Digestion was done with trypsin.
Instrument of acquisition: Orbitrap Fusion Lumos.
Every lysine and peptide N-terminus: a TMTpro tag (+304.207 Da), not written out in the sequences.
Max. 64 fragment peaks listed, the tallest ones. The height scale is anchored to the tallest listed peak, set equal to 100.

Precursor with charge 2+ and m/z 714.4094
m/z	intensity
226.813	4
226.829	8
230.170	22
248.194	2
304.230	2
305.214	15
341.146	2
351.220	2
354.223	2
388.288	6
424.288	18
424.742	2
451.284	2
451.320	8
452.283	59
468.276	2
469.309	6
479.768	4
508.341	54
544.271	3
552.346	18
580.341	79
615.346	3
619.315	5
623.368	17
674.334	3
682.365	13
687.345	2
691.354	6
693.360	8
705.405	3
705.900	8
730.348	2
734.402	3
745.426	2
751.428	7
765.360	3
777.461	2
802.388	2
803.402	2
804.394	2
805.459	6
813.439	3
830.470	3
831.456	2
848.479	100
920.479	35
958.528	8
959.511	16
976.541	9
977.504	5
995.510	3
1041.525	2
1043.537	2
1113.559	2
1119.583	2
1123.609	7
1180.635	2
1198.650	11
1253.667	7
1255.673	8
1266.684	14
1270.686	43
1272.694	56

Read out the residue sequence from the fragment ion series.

Converting the precursor at m/z 714.4094 (2+) to neutral mass gives 1426.804 Da.

With water plus a proton (19.018) as the starting point, the y ladder from the C-terminus reads:
y1 451.320: +432.302 = K(+304.21)
y2 508.341: +57.021 = G
y3 623.368: +115.027 = D
y4 751.428: +128.060 = Q
y5 848.479: +97.051 = P
y6 976.541: +128.062 = Q
What is left from the last y ion to MH+: 451.27 = F with the terminal +304.21

b series, read from the N-terminus, starting from a proton (1.007):
b1 452.283: +451.276 = F with the terminal +304.21
b2 580.341: +128.058 = Q
b4 805.459: +225.118 = a mass that would fit P + Q
b5 920.479: +115.020 = D
b6 977.504: +57.025 = G
Delta mass, final b ion to full peptide (MH+ minus water): 432.30 = K(+304.21)

We match the spectrum to FQPQDGK, calculated mass 1426.807 Da.

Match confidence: confident
Ion assignments: y1 451.32 | y2 508.34 | y3 623.37 | y4 751.43 | y5 848.48 | y5^2 424.74 | y6 976.54 | b1 452.28 | b2 580.34 | b4 805.46 | b5 920.48 | b6 977.50 | y4-17 734.40 | y5-18 830.47 | y5-17 831.46 | y6-18 958.53 | y6-17 959.51 | y6-18^2 479.77 | a1 424.29 | a2 552.35 | a4 777.46 | p-18^2 705.41 | p-17^2 705.90 | int. PQD 341.15 | intact tag 305.21